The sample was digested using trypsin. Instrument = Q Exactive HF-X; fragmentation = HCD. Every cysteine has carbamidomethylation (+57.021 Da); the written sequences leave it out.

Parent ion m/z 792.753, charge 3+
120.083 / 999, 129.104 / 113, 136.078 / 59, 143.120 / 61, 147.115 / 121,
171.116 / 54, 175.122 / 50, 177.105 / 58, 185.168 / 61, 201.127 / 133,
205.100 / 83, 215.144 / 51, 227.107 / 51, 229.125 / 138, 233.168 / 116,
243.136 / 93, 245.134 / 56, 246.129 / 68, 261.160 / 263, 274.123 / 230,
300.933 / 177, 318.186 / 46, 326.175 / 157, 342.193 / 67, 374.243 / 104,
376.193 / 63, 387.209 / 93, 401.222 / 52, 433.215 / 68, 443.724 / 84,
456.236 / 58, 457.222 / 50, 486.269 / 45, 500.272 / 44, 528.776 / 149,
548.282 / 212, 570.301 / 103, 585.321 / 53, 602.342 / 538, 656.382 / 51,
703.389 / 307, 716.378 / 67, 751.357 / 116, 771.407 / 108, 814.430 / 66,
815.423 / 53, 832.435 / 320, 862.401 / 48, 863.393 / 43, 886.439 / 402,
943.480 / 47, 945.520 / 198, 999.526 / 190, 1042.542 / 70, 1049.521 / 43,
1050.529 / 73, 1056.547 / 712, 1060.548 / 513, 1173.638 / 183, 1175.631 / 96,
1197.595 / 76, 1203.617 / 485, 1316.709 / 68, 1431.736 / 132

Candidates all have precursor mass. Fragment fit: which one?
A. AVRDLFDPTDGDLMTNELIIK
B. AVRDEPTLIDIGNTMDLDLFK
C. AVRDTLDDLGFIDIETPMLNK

Answer: C

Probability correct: 0.99
What each peak is: y1 147.115, y2 261.160, y3 374.243, y5 602.342, y6 703.389, y7 832.435, y8 945.520, y9 1060.548, y10 1173.638, b2 171.116, b6 656.382, b7 771.407, b8 886.439, b8++ 443.724, b9 999.526, b10 1056.547, b10++ 528.776, b11 1203.617, b12 1316.709, b13 1431.736, y1-H2O 129.104, y5-NH3 585.321, y7-H2O 814.430, y9-H2O 1042.542, a2 143.120, GF-CO internal 177.105, GF internal 205.100, TL internal 215.144, IE internal 243.136, ML internal 245.134, LGF internal 318.186, FID internal 376.193, DLGF internal 433.215, PMLN internal 456.236, F immonium 120.083